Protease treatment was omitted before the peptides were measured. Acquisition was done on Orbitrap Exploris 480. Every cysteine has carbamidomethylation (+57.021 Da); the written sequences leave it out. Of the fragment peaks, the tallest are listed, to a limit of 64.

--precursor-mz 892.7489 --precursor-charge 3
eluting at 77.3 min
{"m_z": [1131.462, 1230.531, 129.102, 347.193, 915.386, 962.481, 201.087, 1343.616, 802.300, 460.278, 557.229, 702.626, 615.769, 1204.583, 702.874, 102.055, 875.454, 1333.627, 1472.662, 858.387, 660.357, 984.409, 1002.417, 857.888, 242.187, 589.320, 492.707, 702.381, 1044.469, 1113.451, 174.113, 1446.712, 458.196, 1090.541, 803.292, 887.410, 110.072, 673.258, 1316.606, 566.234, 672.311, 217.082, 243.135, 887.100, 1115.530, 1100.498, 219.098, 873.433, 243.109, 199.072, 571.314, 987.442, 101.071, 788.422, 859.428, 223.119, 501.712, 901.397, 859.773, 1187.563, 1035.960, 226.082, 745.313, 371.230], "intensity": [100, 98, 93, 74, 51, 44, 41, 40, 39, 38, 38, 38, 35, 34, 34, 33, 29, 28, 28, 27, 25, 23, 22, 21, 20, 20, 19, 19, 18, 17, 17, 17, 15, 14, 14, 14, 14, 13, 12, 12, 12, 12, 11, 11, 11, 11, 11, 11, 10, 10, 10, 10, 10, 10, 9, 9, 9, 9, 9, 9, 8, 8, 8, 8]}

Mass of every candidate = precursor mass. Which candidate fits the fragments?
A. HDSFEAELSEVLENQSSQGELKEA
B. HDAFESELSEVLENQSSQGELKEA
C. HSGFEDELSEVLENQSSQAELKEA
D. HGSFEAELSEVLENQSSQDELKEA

C, namely HSGFEDELSEVLENQSSQAELKEA.

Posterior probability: 99%
Marked peaks: 219.098 [y2], 347.193 [y3], 460.278 [y4], 589.320 [y5], 660.357 [y6], 788.422 [y7], 875.454 [y8], 962.481 [y9], 1090.541 [y10], 1204.583 [y11], 1333.627 [y12], 1446.712 [y13], 673.258 [b6], 802.300 [b7], 915.386 [b8], 458.196 [b8(2+)], 1002.417 [b9], 501.712 [b9(2+)], 1131.462 [b10], 566.234 [b10(2+)], 1230.531 [b11], 615.769 [b11(2+)], 1343.616 [b12], 672.311 [b12(2+)], 1472.662 [b13], 857.888 [b15(2+)], 901.397 [b16(2+)], 1044.469 [b19(2+)], 201.087 [y2-H2O], 571.314 [y5-H2O], 1187.563 [y11-NH3], 1316.606 [y12-NH3], 1115.530 [y20-H2O(2+)], 984.409 [b9-H2O], 492.707 [b9-H2O(2+)], 1113.451 [b10-H2O], 557.229 [b10-H2O(2+)], 1035.960 [b19-NH3(2+)], 199.072 [internal SE-H2O], 217.082 [internal SE], 242.187 [internal LK], 243.109 [internal NQ], 243.135 [internal EL], 371.230 [internal ELK], 101.071 [imm. Q], 102.055 [imm. E], 110.072 [imm. H], 858.387 [b15(2+)+i]